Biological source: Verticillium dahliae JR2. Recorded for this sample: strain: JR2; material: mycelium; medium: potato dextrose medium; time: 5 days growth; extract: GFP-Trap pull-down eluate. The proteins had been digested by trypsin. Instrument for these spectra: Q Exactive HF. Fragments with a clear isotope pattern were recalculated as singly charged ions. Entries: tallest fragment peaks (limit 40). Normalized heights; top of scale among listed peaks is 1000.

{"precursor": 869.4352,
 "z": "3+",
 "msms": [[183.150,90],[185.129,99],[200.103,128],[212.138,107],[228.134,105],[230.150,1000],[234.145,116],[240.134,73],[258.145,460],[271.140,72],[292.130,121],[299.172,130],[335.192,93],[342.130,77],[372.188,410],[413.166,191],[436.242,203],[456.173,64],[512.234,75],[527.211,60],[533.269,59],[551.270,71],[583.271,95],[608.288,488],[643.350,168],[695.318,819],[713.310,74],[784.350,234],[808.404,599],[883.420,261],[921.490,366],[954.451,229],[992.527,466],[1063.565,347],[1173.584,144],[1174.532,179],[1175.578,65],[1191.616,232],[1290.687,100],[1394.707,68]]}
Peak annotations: 234.145 -> y2 +SK | 335.192 -> y3 +T | 436.242 -> y4 +T | 551.270 -> y5 +D | 608.288 -> y6 +G | 695.318 -> y7 +S | 808.404 -> y8 +L | 921.490 -> y9 +I | 992.527 -> y10 +A | 1063.565 -> y11 +A | 1191.616 -> y12 +Q | 1290.687 -> y13 +V | 258.145 -> b2 +[Carbamidomethyl]-SI | 372.188 -> b3 +N | 713.310 -> b6 +PDE | 784.350 -> b7 +A | 883.420 -> b8 +V | 954.451 -> b9 +A | 1174.532 -> b11 +YG | 240.134 -> b2-H2O | 230.150 -> a2 | 185.129 -> internal AI | 200.103 -> internal QA | 228.134 -> internal IN | 271.140 -> internal QAA | 292.130 -> internal AYG | 299.172 -> internal AVQ | 342.130 -> internal PDE | 413.166 -> internal PDEA | 456.173 -> internal NPDE | 512.234 -> internal PDEAV | 583.271 -> internal PDEAVA
Sequence: [Carbamidomethyl]-SINPDEAVAYGAAVQAAILSGDTTSK (leaning, 75%); else something else (doubtful, 25%)
Precursor neutral mass: 2605.284 Da